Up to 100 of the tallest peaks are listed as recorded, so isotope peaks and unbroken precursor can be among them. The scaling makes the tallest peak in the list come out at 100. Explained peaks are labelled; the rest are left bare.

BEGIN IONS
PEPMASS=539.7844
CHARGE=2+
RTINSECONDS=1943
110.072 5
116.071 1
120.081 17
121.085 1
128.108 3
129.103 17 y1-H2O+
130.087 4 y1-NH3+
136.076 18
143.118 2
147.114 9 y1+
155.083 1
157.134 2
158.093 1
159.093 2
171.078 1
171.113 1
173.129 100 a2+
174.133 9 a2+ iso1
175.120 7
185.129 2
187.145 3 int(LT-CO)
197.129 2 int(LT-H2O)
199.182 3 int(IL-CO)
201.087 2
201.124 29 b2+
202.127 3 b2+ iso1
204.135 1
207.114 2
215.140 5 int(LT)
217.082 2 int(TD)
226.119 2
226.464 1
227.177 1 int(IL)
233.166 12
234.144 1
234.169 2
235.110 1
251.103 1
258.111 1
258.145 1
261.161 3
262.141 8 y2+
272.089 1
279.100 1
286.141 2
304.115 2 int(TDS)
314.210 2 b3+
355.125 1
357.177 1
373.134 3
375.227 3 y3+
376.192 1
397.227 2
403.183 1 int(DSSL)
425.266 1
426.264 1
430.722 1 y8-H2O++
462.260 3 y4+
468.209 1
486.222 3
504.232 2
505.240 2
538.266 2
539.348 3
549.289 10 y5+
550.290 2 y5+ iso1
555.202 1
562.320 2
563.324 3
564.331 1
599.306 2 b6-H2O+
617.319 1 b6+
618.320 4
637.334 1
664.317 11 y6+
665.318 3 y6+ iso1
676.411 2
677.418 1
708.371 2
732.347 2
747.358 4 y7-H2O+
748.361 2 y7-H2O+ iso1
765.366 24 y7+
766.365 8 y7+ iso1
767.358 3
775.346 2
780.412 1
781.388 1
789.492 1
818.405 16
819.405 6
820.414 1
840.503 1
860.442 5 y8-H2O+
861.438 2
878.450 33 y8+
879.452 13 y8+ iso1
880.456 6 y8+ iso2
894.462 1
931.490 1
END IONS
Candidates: {"SILTDSSLDK": "secure, 99%"}
PTMs: none
Molecular formula: C45H79N11O19
Matched intensity: 64%
Cleavages seen: 8 of 9
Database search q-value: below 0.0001
Precursor neutral mass: 1077.554 Da
Order not fixed by the main ion series: S1-I2

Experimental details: Proteins were cut into peptides with trypsin. Acquired with HCD fragmentation.